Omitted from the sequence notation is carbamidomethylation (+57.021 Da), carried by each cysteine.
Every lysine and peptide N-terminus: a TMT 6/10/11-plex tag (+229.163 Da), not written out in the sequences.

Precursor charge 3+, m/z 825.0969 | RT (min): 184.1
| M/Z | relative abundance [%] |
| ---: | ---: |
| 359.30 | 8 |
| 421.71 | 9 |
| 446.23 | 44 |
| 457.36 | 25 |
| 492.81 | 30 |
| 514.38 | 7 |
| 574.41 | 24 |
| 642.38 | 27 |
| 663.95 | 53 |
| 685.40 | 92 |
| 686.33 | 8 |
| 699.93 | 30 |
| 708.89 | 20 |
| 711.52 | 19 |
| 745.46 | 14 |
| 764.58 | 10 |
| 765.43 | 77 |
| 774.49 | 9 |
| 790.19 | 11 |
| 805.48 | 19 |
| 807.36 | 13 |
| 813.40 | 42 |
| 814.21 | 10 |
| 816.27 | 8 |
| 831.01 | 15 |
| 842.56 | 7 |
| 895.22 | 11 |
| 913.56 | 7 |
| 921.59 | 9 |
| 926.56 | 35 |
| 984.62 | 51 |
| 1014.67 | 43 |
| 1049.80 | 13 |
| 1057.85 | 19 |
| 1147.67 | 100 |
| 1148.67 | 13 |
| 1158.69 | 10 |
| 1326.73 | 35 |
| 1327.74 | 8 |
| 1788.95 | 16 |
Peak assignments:
m/z 1147.67: b9
m/z 685.40: y7
m/z 765.43: b13-H2O(2+)
m/z 663.95: y13(2+)
m/z 984.62: b8
m/z 446.23: y4
m/z 1014.67: b18(2+)
m/z 813.40: y8
m/z 1326.73: y13
m/z 926.56: y9
m/z 699.93: b12-H2O(2+)
m/z 492.81: b8(2+)
m/z 457.36: b7(2+)
m/z 574.41: b9(2+)
m/z 708.89: b12(2+)
m/z 1057.85: b19(2+)
m/z 711.52: b5
m/z 1788.95: b15
m/z 831.01: b14(2+)
m/z 745.46: y14(2+)
m/z 1148.67: b9 isotope
m/z 807.36: y16-H2O(2+)
m/z 895.22: b15(2+)
m/z 1158.69: y11
m/z 814.21: y8 isotope
m/z 421.71: b6(2+)
m/z 774.49: b13(2+)
m/z 686.33: y7 isotope
m/z 359.30: y3
m/z 1327.74: y13 isotope
m/z 816.27: y16(2+)
m/z 913.56: b7
m/z 842.56: b6
Candidate peptides:
  VPDGIMAAYPATMLQPAASPSR | firm
Modifications: only the fixed ones | Molecular formula: C106[13C]4H178N27[15N]O32S2 | Mass error: -0.8 ppm | Bond coverage: 12 of 21 | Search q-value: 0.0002 | Organism: Homo sapiens | Measured neutral mass: 2472.269 Da | Residues the ladder does not order: V1-I5, P10-A11, P16-A18, P20-R22

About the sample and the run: In terms of species, the sample is from Homo sapiens. Experimental condition: run type: fraction series; strain: Jurkat; material: cells; health: T-cell acute lymphoblastic leukemia cell line; time: 4 hours; tmt channels: vehicle (DMSO) x3, ALV1 1 µM, ALV2 1 µM; fraction: 22. Proteolysis was carried out with trypsin. The mass spectrometer used was Orbitrap Fusion Lumos, with CID as the fragmentation method. Fragment masses are of low resolution, good to about 0.5 m/z.